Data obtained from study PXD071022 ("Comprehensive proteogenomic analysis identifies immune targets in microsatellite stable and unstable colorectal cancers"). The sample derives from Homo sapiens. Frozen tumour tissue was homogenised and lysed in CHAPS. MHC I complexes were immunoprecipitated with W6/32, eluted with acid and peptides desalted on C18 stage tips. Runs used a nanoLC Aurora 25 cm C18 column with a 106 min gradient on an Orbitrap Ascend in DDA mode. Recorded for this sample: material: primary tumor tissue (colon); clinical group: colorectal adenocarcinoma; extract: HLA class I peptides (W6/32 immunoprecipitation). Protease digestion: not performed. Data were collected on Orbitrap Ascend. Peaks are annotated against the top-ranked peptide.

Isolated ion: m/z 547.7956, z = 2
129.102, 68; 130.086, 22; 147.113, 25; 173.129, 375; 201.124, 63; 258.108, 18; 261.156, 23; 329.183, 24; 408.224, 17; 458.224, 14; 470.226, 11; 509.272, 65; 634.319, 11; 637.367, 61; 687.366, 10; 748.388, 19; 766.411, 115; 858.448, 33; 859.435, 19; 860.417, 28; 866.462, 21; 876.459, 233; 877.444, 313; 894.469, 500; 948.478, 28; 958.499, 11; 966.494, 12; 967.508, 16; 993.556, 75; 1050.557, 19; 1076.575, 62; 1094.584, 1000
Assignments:
147.113	y1
261.156	y2
408.224	y3
509.272	y4
637.367	y5
766.411	y6
894.469	y7
201.124	b2
329.183	b3
458.224	b4
687.366	b6
948.478	b8
129.102	y1-H2O
130.086	y1-NH3
876.459	y7-H2O
877.444	y7-NH3
173.129	a2
1094.584	precursor
258.108	int QE
Top candidate: TVQEKTFNK (0.99)
Mods: none; Molecular formula: C48H79N13O16; Precursor mass error: -0.1 ppm; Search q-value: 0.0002; From protein: SWI/SNF-related matrix-associated actin-dependent regulator of chromatin subfamily A containing DEAD/H box 1 (SMARCAD1, Q9H4L7); Location: 109-117; Protein's organism: Homo sapiens; Precursor neutral mass: 1093.577 Da; Order not shown by the fragments: T1-V2